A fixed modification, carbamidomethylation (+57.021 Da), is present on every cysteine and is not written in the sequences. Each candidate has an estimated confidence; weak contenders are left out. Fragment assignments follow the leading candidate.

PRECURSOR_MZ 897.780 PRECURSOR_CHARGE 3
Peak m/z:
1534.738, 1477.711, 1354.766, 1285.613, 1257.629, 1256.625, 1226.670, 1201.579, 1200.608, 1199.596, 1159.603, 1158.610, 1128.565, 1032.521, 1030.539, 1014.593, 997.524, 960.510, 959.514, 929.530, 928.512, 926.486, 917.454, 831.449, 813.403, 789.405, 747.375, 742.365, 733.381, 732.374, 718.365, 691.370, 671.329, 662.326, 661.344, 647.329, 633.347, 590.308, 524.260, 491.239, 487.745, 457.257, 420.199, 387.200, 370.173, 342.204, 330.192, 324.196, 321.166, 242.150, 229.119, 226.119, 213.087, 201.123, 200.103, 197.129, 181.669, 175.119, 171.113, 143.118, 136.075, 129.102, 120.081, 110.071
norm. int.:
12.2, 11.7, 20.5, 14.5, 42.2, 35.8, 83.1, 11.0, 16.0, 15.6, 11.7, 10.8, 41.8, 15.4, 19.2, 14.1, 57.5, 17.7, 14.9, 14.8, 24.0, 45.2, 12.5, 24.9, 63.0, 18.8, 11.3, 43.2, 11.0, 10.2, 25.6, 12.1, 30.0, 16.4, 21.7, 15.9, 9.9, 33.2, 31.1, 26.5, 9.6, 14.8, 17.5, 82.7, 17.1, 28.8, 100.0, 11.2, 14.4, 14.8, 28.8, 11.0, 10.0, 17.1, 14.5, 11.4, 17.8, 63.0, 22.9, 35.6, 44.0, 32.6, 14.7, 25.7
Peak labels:
| m/z | ion |
|---|---|
| 175.119 | y1 |
| 387.200 | y3 |
| 524.260 | y4 |
| 671.329 | y5 |
| 742.365 | y6 |
| 813.403 | y7 |
| 926.486 | y8 |
| 997.524 | y9 |
| 1128.565 | y10 |
| 1199.596 | y11 |
| 1256.625 | y12 |
| 171.113 | b2 |
| 242.150 | b3 |
| 590.308 | b7 |
| 661.344 | b8 |
| 732.374 | b9 |
| 831.449 | b10 |
| 959.514 | b12 |
| 1030.539 | b13 |
| 1158.610 | b14 |
| 718.365 | b17²⁺ |
| 370.173 | y3-NH3 |
| 143.118 | a2 |
| 633.347 | a8 |
| 200.103 | internal AQ |
| 213.087 | internal PD |
| 226.119 | internal APG |
| 420.199 | internal PGGHA |
| 491.239 | internal PGGHAA |
| 110.071 | imm H |
| 120.081 | imm F |
| 136.075 | imm Y |
| 960.510 | b12 isotope |
| 1200.608 | y11 isotope |
| 1257.629 | y12 isotope |
Match: GLAPGGHAAVGAAQGGYGAMALAAFHPDR - 99%
PTMs: none | Elemental formula: C118H179N37O34S | Monoisotopic mass: 2690.3136 Da | Matched intensity: 62% | Source protein: MPT51/MPB51 antigen (mpt51, P9WQN7) | Organism: Mycobacterium tuberculosis | Observed mass: 2690.318 Da | Stretches of unproven order: G1-L2, P4-H7, G11-A12, G15-Y17, P27-D28

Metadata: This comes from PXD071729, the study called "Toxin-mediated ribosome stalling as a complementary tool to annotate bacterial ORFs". The material is from Mycobacterium tuberculosis H37Rv. The study uses induction of the ribosome-stalling toxin VapC4 in Mycobacterium tuberculosis to find newly synthesized proteins and help annotate open reading frames. A vapC4 expression plasmid was induced (or not) with anhydrotetracycline in a parental strain and a vapBC4 deletion strain, and nascent proteins were labelled and enriched. Enzyme: trypsin. The spectra were recorded on Orbitrap Eclipse.